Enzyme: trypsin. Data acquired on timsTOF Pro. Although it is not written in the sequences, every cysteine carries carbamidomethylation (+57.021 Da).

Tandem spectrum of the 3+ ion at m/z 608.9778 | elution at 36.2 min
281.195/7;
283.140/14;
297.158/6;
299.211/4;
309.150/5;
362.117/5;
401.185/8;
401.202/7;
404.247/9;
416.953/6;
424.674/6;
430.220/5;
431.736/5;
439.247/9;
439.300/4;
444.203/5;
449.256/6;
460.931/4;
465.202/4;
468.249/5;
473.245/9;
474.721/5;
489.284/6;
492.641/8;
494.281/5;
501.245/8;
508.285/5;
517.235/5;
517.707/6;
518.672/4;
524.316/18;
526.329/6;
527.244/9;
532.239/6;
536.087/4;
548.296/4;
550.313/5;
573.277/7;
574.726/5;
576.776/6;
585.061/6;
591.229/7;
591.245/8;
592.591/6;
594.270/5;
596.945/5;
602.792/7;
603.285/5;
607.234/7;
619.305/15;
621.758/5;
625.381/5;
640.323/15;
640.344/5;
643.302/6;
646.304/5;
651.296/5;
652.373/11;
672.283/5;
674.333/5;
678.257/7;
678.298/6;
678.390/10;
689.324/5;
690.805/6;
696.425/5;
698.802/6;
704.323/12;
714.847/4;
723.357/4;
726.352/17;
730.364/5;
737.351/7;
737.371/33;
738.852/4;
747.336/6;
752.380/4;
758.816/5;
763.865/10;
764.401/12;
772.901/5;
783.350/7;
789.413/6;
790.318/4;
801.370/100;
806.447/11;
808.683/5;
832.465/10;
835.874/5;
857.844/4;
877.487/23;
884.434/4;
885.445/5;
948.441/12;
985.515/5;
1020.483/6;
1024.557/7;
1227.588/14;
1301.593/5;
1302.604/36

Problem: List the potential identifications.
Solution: GKLPQPGQAFPLM[Oxidation]HCK (0.99)

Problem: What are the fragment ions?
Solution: y3 (444.203); y4 (591.245); y5 (704.323); y6 (801.370); y6^2 (401.185); y7 (948.441); y7^2 (474.721); y10^2 (602.792); y11 (1301.593); y13^2 (763.865); b3 (299.211); b5 (524.316); b7 (678.390); b8 (806.447); b9 (877.487); b9^2 (439.247); b10 (1024.557); y5-CH4SO (640.323); y6-CH4SO (737.371); y10-NH3^2 (594.270); b3-H2O (281.195); b8-NH3 (789.413); internal QPG (283.140); internal PGQAF (501.245)

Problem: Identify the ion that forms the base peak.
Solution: At m/z 801.370: y6, corresponding to the last 6 residues (PLMHCK), charge 1+.

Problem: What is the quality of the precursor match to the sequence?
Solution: Calc. m/z 608.9798, error -3.2 ppm.

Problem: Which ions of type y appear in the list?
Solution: y3, y4, y5, y6, y7, y10, y11 and y13.